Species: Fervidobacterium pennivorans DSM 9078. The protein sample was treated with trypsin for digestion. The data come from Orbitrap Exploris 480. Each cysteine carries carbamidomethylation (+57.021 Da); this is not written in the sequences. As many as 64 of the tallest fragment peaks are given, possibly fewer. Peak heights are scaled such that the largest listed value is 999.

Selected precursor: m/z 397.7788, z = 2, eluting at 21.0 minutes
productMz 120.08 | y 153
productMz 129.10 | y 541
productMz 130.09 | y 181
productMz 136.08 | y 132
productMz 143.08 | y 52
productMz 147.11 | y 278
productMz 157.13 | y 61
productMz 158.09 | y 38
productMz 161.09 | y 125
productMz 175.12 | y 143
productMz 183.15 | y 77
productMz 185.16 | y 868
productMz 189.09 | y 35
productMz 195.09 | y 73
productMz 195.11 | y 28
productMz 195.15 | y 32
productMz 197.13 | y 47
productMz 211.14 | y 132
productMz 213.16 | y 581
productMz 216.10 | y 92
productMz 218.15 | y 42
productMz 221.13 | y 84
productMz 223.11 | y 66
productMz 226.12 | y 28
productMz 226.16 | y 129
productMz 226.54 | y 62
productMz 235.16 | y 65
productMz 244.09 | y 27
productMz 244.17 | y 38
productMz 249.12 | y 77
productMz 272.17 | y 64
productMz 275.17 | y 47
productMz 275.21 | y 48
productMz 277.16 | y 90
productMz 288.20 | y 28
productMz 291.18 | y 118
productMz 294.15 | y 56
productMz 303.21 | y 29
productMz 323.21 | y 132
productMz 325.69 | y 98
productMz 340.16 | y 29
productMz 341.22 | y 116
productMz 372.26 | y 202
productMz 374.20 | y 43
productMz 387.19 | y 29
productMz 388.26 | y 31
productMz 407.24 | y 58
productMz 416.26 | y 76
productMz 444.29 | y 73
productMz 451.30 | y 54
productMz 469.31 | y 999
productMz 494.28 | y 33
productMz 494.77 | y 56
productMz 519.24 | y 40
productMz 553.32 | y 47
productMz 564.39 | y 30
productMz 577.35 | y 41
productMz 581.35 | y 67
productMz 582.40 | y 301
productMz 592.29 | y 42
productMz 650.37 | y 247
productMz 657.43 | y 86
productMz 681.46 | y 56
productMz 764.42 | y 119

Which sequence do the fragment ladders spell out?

From precursor m/z 397.7788 and charge 2+, the neutral mass comes to 793.543 Da.

y series, C-terminal residue first, counted from water plus a proton (19.018):
y1 147.11: +128.09 = K
y2 275.21: +128.10 = K
y3 372.26: +97.05 = P
y4 469.31: +97.05 = P
y5 582.40: +113.09 = L/I
y6 681.46: +99.06 = V
Subtracting the last y ion from MH+: 113.09 = L/I

Peptide: LVIPPKK | calculated mass: 793.543 Da. The ladders do not distinguish L from I.

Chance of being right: 99%
Assigned peaks: y(1)-H2O 129.10; y(1)-NH3 130.09; y(1) 147.11; internal-IP-CO 183.15; a(2) 185.16; internal-PP 195.11; b(2)-H2O 195.15; internal-IP 211.14; b(2) 213.16; internal-PK 226.16; y(4)++ 235.16; y(2) 275.21; internal-PPK 323.21; y(3) 372.26; y(4)-H2O 451.30; y(4) 469.31; y(5) 582.40; y(6) 681.46
Looks chimeric with: HGVLLGAK/2 at m/z 397.75, with b(2) 195.09; y(2) 218.15; y(3) 275.17; b(3) 294.15; y(4) 388.26; b(4) 407.24; y(7) 657.43